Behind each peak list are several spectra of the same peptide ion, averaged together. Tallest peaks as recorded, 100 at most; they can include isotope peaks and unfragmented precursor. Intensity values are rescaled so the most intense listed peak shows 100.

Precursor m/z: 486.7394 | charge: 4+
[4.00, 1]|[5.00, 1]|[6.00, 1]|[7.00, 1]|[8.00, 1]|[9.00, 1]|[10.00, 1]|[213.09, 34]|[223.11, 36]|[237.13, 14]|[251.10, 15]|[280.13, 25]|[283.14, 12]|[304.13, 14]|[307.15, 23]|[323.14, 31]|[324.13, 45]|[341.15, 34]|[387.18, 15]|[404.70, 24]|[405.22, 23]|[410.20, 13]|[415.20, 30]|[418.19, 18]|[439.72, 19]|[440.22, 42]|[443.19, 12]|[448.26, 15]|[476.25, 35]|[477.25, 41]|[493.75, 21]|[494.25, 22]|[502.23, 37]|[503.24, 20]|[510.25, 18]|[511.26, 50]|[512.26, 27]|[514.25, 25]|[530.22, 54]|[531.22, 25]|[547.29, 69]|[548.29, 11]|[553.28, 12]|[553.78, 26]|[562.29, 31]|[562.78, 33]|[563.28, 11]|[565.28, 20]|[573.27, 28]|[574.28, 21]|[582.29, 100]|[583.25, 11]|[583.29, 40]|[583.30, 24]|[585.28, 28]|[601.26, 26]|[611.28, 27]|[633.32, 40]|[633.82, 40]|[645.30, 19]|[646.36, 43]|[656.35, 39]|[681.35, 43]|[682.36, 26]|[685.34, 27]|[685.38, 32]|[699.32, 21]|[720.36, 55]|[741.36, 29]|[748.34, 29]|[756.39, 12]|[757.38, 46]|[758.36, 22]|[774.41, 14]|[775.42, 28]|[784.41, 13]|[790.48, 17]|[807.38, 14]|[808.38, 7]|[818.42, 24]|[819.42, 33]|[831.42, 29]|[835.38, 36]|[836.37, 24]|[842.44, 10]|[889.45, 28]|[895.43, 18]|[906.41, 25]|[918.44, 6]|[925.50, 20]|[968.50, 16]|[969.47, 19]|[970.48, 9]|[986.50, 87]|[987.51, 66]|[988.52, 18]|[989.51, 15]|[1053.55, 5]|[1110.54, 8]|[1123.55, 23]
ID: EDLASYAAHPAHVAAVQGH (99%)
Order taken from the database: E1-A4, S5-Y6, G18-H19
Peak identities: y_6 (582.29) | y_10 (986.50) | internal-PAHVAA (547.29) | y_10 M+1 (987.51) | y_5 (511.26) | y_3-NH3 (324.13) | y_7 (681.35) | y_4 (440.22) | y_13^2 M+1 (633.82) | y_6 M+1 (583.29) | y_13^2 (633.32) | b_15^3 (502.23) | internal-PAHVA (476.25) | y_2 (213.09) | y_3 (341.15) | y_11^2 M+1 (562.78) | y_11^2 (562.29) | y_3-H2O (323.14) | y_9 (889.45) | y_5 M+1 (512.26) | y_7 M+1 (682.36) | y_11-NH3^2 (553.78) | internal-AAH (280.13) | y_8 (818.42) | y_6 M+1 (583.30) | internal-PAHV (405.22) | y_11 (1123.55) | y_15^2 (758.36) | y_10^2 (493.75) | y_10-NH3 (969.47) | y_10 M+2 (988.52) | internal-DLAS (387.18) | y_10 M+3 (989.51) | y_6-NH3^2 (283.14) | internal-YAAH (443.19) | y_11^2 M+2 (563.28) | internal-PAHVAA M+1 (548.29) | y_10-NH3 M+1 (970.48)

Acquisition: Species sampled: Zea mays. Fragmented by CID.